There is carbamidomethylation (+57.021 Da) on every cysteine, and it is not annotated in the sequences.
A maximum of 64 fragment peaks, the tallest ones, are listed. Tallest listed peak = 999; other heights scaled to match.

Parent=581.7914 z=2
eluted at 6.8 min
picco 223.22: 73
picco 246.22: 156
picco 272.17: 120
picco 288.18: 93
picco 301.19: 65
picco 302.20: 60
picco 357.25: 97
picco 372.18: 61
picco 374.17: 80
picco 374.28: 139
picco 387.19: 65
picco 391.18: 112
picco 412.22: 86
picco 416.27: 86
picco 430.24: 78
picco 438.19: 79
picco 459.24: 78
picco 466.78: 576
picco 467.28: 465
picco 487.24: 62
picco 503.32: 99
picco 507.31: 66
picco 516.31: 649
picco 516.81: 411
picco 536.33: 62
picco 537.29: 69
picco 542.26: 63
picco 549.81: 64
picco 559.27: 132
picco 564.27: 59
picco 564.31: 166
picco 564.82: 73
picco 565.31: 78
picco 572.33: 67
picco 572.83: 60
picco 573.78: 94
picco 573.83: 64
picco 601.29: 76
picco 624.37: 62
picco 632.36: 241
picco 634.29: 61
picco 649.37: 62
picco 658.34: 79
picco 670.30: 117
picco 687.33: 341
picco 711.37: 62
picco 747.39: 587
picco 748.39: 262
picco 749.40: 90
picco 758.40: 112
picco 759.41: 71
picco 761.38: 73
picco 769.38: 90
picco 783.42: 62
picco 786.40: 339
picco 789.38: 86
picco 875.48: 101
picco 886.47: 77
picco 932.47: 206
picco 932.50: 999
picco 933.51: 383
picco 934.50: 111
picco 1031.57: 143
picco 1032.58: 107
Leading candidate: MVGKDEEQVK
Confidence in the match: 99%
Alternative assignments: -
Explained intensity: 50%
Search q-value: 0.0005
Protein match: Glucose-6-phosphate isomerase (PGI1, P12709)
Species: Saccharomyces cerevisiae
Peptide ends: one end was not made by the enzyme
Order not fixed by the main ion series: V9-K10
Peak identities: y2 (246.22) | y3 (374.28) | y4 (503.32) | y5 (632.36) | y6 (747.39) | y7 (875.48) | y8 (932.50) | y8 2+ (466.78) | y9 (1031.57) | y9 2+ (516.31) | b3 (288.18) | b4 (416.27) | b7 (789.38) | y3-NH3 (357.25) | a7 (761.38) | precursor-H2O 2+ (572.83) | y6 13C (748.39) | y8 13C (933.51) | y9 13C (1032.58)

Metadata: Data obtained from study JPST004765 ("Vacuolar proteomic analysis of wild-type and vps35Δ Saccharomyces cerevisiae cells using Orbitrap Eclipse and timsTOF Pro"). The sample was taken from Saccharomyces cerevisiae. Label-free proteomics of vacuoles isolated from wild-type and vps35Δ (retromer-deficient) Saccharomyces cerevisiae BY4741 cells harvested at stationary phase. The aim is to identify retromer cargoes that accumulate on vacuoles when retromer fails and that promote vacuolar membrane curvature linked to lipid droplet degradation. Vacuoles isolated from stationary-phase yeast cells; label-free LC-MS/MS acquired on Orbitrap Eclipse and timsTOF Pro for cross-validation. The sample: strain: BY4741; material: isolated vacuoles; genotype: vps35 deletion; time: stationary phase. Enzyme: trypsin. Fragments were measured at unit resolution, so match them within 0.5 m/z.